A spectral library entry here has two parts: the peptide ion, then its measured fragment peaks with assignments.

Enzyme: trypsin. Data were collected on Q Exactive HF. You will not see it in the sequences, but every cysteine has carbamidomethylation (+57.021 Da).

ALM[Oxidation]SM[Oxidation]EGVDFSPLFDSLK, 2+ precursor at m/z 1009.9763
147.113 21 y1
157.134 19 a2
185.128 51 b2
188.396 13
217.083 17
217.136 58
235.073 20 int(M[Oxidation]S)
245.130 52
303.111 21
312.153 15
314.154 17 b3-H2O
330.164 67
332.162 40 b3
347.228 22 y3
375.224 17
383.194 12
401.196 25 b4-H2O
419.198 14 b4
443.192 18
456.222 14
461.204 18
462.257 25 y4
473.237 23 int(PLFD)
498.284 13
560.268 15 int(PLFDS)
609.318 45 y5
610.329 17 y5 M+1
660.387 12
716.347 12
819.458 92 y7
906.482 19 y8
1032.569 100
1053.549 43 y9
1168.590 54 y10
1169.570 17
1261.629 44
1324.673 37 y12
1374.710 14
1446.756 14
1453.700 14 y13
Confidence: 99%

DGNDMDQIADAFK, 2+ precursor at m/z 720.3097
101.071 17 Imm-Q
110.071 18
120.081 100 Imm-F
129.102 38 y1-H2O
130.086 33 y1-NH3
133.043 32
136.075 36
141.102 31
147.112 63 y1
169.097 43
173.055 21 b2
175.118 31
187.144 17
197.128 28
210.617 32
215.138 17
244.092 18 int(DQ)
267.149 27
287.097 17 b3
294.181 34 y2
296.196 20
298.138 21
365.218 34 y3
402.124 23 b4
440.140 28
480.243 23 y4
551.282 51 y5
588.339 26
661.365 27
664.364 20 y6
712.364 42
738.356 17
774.409 34 y7-H2O
775.398 23 y7-NH3
776.400 28
847.427 23
907.449 38 y8
934.443 25
966.496 18
1094.473 22
Confidence: 99%

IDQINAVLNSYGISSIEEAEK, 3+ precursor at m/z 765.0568
159.092 10
171.112 21 int(AV)
173.092 7
173.129 13
175.118 10
186.086 9 int(NA)
197.128 8
201.123 24 a2
214.154 8 int(QI-CO)
227.102 10
228.135 23 int(IN)
229.118 21 b2
242.150 12 int(QI)
244.092 21 int(DQ)
258.144 11 y2-H2O
260.138 8
270.144 9
285.155 22 int(NAV)
299.172 10 int(INA)
303.070 11
341.219 12
347.192 22 y3
357.174 40 b3
398.238 8 int(INAV)
476.236 24 y4
509.278 7
542.255 8
584.308 11 b5
605.278 38 y5
655.339 13 b6
664.364 8
718.358 22 y6
733.392 10
754.407 12 b7
805.389 36 y7
874.409 7 y8-H2O
892.421 100 y8
894.444 7
1021.558 30
1062.525 54 y10
Confidence: 99%